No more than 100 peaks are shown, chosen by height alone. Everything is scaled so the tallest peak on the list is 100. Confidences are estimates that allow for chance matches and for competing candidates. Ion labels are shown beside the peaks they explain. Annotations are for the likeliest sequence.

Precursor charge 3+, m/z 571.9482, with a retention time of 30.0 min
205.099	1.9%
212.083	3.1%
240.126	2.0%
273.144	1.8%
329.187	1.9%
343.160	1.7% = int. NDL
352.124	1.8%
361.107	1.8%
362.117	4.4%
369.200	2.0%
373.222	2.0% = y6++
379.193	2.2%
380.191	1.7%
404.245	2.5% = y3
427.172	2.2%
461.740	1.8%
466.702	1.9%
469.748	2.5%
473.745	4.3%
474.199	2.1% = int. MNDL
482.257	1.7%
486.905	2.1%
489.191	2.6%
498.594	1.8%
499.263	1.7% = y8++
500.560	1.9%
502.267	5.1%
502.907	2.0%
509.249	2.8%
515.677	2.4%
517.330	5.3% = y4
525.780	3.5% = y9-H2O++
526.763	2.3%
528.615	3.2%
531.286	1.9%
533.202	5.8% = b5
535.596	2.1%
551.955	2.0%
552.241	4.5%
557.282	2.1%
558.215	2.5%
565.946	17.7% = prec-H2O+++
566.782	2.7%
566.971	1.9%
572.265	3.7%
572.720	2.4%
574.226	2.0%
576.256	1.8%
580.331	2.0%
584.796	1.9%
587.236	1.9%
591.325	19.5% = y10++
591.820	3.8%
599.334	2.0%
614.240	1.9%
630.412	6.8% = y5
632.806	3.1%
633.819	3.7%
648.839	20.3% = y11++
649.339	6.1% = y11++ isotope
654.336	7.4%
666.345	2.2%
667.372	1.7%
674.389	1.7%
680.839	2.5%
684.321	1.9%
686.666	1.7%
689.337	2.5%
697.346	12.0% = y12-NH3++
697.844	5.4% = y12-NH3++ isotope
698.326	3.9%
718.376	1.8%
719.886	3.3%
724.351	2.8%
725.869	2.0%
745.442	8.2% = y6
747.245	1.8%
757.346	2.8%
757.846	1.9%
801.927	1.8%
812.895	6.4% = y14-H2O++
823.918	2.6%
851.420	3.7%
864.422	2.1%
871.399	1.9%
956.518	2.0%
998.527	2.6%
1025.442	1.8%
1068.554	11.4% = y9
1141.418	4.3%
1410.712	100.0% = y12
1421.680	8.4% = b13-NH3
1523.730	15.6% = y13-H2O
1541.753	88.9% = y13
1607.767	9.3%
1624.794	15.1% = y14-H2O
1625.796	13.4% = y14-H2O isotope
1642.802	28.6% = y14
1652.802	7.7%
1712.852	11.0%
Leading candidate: ATMNDLADHDLLKEK
How sure: very strong, 99%
Modifications: none
Calculated monoisotopic mass: 1712.8403 Da
Precursor mass error: -10.2 ppm
Intensity explained: 66%
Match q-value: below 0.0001
Order not shown by the fragments: D8-H9, K13-K15

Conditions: Proteolysis was carried out with trypsin.